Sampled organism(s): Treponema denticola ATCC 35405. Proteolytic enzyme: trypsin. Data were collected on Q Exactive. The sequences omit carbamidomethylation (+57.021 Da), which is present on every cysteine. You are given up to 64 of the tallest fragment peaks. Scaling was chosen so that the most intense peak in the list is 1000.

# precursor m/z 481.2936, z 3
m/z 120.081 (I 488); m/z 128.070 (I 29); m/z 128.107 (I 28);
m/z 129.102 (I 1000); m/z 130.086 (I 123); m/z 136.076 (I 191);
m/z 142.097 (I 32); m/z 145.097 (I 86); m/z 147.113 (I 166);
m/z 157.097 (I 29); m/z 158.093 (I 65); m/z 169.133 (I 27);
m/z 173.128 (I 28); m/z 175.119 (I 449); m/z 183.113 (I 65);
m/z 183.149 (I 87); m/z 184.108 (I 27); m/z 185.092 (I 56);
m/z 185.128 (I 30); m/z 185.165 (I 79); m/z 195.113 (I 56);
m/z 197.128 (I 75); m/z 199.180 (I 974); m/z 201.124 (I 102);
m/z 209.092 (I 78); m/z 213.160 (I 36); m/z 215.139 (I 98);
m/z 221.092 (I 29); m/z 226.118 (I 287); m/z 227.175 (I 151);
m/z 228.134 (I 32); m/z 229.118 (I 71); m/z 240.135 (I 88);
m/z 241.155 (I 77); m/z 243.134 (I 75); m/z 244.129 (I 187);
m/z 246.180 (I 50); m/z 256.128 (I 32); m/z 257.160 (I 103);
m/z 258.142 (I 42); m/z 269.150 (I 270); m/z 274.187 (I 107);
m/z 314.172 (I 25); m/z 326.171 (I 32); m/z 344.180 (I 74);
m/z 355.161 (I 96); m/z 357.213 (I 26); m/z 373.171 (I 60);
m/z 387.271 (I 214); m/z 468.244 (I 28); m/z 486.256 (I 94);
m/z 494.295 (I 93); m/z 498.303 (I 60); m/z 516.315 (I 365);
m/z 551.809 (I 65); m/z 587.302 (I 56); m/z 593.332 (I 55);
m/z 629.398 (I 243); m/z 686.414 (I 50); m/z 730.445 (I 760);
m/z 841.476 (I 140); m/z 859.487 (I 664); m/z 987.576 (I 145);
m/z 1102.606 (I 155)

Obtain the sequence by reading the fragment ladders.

In neutral form, the 3+ precursor at m/z 481.2936 has a mass of 1440.859 Da.

Stepping through the y ions from the C-terminus, beginning from water plus a proton (19.018):
y1 175.119: +156.101 = R
y2 274.187: +99.068 = V
y3 387.271: +113.084 = L/I
y4 516.315: +129.044 = E
y5 629.398: +113.083 = L/I
y6 730.445: +101.047 = T
y7 859.487: +129.042 = E
y8 987.576: +128.089 = K
y9 1102.606: +115.030 = D
Subtract the last y ion from the whole peptide (MH+): 339.26 = a gap that this step does not resolve

These steps get as far as [gap 339.26]DKETLELVR, leaving the gaps open. Any L could be I.

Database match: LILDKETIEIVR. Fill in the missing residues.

The gap of 339.26 is LIL, calculated 339.252.
Whole peptide: calculated 1440.855 Da, measured 1440.859.

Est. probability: 0.99
Annotated peaks:
- 199.180: a2
- 730.445: y6
- 859.487: y7
- 175.119: y1
- 516.315: y4
- 629.398: y5
- 387.271: y3
- 244.129: DK internal
- 1102.606: y9
- 227.175: b2
- 987.576: y8
- 841.476: y7-H2O
- 274.187: y2
- 257.160: y2-NH3
- 201.124: LD-CO internal
- 215.139: TI internal
- 355.161: DKE-H2O internal
- 486.256: LDKE internal
- 494.295: y8++
- 185.165: IV-CO internal
- 197.128: TI-H2O internal
- 243.134: IE internal
- 344.180: ETI internal
- 229.118: LD internal
- 551.809: y9++
- 158.093: y1-NH3
- 498.303: y4-H2O
- 373.171: DKE internal
- 213.160: IV internal
- 326.171: ETI-H2O internal
- 357.213: y6-NH3++